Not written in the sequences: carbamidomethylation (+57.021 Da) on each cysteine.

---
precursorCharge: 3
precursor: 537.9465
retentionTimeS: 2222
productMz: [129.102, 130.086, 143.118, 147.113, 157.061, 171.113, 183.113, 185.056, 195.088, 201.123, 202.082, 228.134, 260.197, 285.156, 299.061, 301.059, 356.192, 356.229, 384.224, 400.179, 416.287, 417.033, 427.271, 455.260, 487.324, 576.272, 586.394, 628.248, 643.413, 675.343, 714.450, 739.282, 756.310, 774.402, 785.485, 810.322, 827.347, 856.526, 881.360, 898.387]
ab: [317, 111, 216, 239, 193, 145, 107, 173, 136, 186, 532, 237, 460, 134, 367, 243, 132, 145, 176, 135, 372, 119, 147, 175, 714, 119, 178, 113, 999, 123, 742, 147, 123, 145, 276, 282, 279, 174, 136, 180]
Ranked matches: {"SNMGHTQAAAGVAGVIK": "99%"}
Explained intensity: 75%
Neutral mass: 1610.818 Da
Order not shown by the fragments: S1-N2, M3-T6, G14-V15
Ion assignments:
643.413 → y7
714.450 → y8
487.324 → y5
202.082 → b2
260.197 → y2
416.287 → y4
129.102 → y1-H2O
810.322 → b8-NH3
827.347 → b8
785.485 → y9
147.113 → y1
228.134 → int. AGV
143.118 → int. VA-CO
898.387 → b9
586.394 → y6
856.526 → y10
185.056 → b2-NH3
739.282 → b7-NH3
171.113 → int. VA
195.088 → int. GH
881.360 → b9-NH3
285.156 → int. GVAG
756.310 → b7
628.248 → b6
130.086 → y1-NH3

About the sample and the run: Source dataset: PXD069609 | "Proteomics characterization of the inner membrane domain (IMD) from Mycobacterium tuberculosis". Sample source (organism): Mycobacterium tuberculosis TBR27. Recorded for this sample: material: inner membrane domain fraction; medium: Middlebrook 7H9 with OADC. Digestion enzyme: trypsin. Acquired on Q Exactive.